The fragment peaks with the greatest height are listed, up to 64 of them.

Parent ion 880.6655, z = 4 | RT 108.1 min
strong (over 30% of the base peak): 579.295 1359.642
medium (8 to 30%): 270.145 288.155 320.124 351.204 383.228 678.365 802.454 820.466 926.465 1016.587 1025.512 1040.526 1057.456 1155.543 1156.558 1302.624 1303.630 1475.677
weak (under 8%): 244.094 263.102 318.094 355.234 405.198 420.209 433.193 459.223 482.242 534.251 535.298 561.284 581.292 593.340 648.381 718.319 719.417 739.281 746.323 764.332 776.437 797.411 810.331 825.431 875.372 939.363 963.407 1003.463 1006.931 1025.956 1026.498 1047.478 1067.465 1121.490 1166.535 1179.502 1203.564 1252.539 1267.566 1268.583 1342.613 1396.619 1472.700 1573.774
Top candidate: NLGIHIATPVFDGATSDDLWETVKEAGM(+15.99)DSDAK (prob. 90%)
Mods: oxidation on M28 | Molecular formula: C152H235N39O55S | Cleavages seen: 16 of 32 | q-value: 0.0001 | Organism: Streptococcus mutans | Observed mass: 3518.633 Da | Residues whose order the peaks leave open: N1-H5, P9-V10, F11-D12, G13-A14, S16-W20, G27-D29, S30-K33
Annotated peaks: 420.209: y4, 739.281: y7 +GM(+15.99)D, 810.331: y8 +A, 939.363: y9 +E, 1067.465: y10 +K, 1166.535: y11 +V, 1267.566: y12 +T, 1396.619: y13 +E, 1006.931: y18^2, 1057.456: y19^2 +T, 1121.490: y21^2 +GA, 1252.539: y23^2 +FD, 535.298: b5, 648.381: b6 +I, 719.417: b7 +A, 820.466: b8 +T, 1016.587: b10 +PV, 875.372: y9-CH4SO, 1003.463: y10-CH4SO, 351.204: b7-H2O^2, 802.454: b8-H2O, 244.094: int DGA, 270.145: int ATP, 318.094: int SDD, 320.124: int FDG, 383.228: int IATP, 459.223: int PVFD
Probable second peptide in the scan: TALGDFMVESAYSTLR, 2+, precursor 880.93. Ions: 797.411: y7, 1156.558: y10, 1303.630: y11, 1475.677: y13

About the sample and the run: Sample from Streptococcus mutans serotype C. Sample details: material: cytoplasmic membrane; medium: Terleckyj defined medium; genotype: sfp deletion. enzyme=trypsin. Instrument of acquisition: Q Exactive HF.